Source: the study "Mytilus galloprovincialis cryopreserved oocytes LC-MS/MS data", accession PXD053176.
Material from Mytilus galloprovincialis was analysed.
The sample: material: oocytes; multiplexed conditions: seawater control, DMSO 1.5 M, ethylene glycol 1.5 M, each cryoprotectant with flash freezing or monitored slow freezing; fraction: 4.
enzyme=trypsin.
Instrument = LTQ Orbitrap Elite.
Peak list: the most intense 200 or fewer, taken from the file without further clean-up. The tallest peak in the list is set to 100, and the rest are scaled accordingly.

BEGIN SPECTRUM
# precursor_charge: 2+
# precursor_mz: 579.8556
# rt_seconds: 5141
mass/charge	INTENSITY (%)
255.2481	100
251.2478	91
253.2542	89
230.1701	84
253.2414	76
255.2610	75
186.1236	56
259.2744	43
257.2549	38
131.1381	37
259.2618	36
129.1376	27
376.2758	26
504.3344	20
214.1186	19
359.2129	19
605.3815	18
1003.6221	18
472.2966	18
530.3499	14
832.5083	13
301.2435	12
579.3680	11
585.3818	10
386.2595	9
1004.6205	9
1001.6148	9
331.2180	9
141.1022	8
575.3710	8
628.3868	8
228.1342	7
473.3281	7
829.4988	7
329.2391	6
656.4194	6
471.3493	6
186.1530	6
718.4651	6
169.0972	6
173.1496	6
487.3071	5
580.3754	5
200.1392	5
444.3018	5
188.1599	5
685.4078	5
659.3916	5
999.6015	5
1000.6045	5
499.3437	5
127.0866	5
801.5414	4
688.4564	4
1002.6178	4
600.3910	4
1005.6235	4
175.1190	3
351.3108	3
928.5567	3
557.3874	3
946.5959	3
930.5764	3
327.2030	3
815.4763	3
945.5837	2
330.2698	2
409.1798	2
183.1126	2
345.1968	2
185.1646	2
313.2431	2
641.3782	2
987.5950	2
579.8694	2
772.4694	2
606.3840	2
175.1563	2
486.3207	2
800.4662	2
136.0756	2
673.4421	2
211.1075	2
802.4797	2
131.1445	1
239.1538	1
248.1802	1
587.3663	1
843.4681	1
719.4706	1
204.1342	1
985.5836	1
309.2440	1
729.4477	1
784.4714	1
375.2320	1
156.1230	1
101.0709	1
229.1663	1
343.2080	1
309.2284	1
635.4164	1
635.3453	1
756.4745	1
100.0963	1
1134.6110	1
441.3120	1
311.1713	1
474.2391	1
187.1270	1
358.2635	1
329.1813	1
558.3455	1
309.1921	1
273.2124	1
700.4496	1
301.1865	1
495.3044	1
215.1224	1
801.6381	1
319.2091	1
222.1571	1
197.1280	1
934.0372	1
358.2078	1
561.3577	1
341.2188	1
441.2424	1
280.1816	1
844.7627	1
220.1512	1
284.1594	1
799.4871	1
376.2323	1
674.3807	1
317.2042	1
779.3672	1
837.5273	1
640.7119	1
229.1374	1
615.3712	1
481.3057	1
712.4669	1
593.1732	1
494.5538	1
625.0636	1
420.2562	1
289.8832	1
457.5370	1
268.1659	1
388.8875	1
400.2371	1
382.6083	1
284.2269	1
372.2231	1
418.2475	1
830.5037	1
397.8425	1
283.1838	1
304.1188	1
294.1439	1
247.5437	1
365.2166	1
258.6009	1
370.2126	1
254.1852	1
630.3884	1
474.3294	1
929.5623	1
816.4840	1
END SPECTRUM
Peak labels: 101.0709 -> immonium Q, 129.1376 -> reporter ion, 131.1381 -> reporter ion, 131.1445 -> reporter ion, 186.1236 -> a2+, 187.1270 -> a2+ isotope, 214.1186 -> b2+, 215.1224 -> b2+ isotope, 230.1701 -> cleaved tag, 309.1921 -> b3-H2O+, 327.2030 -> b3+, 358.2635 -> y1-H2O+, 376.2758 -> y1+, 441.2424 -> b4+, 486.3207 -> y2-H2O+, 487.3071 -> y2-NH3+, 504.3344 -> y2+, 587.3663 -> y3-H2O+, 605.3815 -> y3+, 606.3840 -> y3+ isotope, 700.4496 -> y4-H2O+, 718.4651 -> y4+, 719.4706 -> y4+ isotope, 815.4763 -> y5-NH3+, 816.4840 -> y5-NH3+ isotope, 832.5083 -> y5+, 945.5837 -> y6+
Best match: NVINLTQK(tmt), 90%
Mods: a TMT 6/10/11-plex tag on K8
Chemical formula: C48[13C]4H92N13[15N]O15
Monoisotopic mass: 1157.6971 Da
Mass error: -0.4 ppm
Backbone bonds with an ion: 6 of 7
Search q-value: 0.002
Measured neutral mass: 1157.697 Da
Residues the ladder does not order: N1-V2